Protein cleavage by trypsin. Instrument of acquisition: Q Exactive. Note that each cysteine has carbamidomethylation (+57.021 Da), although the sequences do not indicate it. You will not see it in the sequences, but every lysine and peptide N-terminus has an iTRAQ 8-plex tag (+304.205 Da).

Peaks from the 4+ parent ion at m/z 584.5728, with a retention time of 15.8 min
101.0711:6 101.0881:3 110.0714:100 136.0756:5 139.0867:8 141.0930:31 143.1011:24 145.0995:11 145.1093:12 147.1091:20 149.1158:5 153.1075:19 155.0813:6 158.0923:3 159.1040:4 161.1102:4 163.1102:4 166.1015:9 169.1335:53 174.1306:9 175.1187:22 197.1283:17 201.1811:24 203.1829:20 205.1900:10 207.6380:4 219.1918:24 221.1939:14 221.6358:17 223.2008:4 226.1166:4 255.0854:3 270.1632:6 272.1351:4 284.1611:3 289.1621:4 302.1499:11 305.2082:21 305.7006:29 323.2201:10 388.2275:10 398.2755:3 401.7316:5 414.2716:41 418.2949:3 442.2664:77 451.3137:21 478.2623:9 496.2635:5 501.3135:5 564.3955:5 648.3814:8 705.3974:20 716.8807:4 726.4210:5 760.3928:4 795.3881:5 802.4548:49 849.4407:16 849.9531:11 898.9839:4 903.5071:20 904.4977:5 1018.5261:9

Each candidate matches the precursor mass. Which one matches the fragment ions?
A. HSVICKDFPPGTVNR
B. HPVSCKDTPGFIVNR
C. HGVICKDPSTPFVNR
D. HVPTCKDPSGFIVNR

Selected: B, HPVSCKDTPGFIVNR. Matched b and y ions by option: 5 for A, 17 for B, 5 for C and 9 for D.

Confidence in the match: 99%
What each peak is: imm(H) (110.0714), b1 (442.2664), internal-PV-CO (169.1335), y7 (802.4548), a1 (414.2716), y1 (175.1187), whole tag (305.2082), y8 (903.5071), y6 (705.3974), internal-PV (197.1283), b1^2 (221.6358), y12^2 (849.4407), internal-PGF (302.1499), y3 (388.2275), b7^3 (478.2623), y9 (1018.5261), y5 (648.3814), internal-PG (155.0813), b2^2 (270.1632), y7^2 (401.7316), y4 (501.3135), internal-SCKD (795.3881), y2-NH3 (272.1351), b7^2 (716.8807), y13^2 (898.9839), y2 (289.1621), internal-PVS (284.1611), y1-NH3 (158.0923)